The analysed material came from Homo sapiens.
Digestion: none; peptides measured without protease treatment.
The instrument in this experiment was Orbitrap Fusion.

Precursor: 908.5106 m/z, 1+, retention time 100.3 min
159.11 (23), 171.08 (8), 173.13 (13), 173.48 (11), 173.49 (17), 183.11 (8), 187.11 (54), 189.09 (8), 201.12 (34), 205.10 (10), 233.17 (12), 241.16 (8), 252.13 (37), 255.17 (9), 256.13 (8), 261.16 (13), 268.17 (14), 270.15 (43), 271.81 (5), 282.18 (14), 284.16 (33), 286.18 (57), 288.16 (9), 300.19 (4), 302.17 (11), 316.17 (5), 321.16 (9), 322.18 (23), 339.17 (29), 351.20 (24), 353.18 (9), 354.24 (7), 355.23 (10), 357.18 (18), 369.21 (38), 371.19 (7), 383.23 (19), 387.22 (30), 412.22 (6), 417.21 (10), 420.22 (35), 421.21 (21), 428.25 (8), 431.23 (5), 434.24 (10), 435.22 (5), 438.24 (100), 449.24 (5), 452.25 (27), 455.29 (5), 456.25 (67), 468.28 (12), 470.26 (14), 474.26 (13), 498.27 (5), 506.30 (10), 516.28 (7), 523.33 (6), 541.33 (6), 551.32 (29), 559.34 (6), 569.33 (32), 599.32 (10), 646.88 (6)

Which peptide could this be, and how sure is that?
SVVTSIFGV - confident

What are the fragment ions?
159.11 (a_2) | 187.11 (b_2) | 270.15 (internal VTS-H2O) | 282.18 (internal VVT-H2O) | 284.16 (internal TSI-H2O) | 286.18 (b_3) | 288.16 (internal VTS) | 300.19 (internal VVT) | 302.17 (internal TSI) | 322.18 (y_3) | 369.21 (b_4-H2O) | 387.22 (b_4) | 449.24 (internal TSIF) | 456.25 (b_5-H2O) | 474.26 (b_5) | 569.33 (b_6-H2O)

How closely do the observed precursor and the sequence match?
The calculated m/z is 908.5088, so the error is +2.0 ppm.

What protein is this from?
Isoleucine--tRNA ligase, cytoplasmic (IARS1, P41252), residues 1116 to 1124.

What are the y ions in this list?
y3.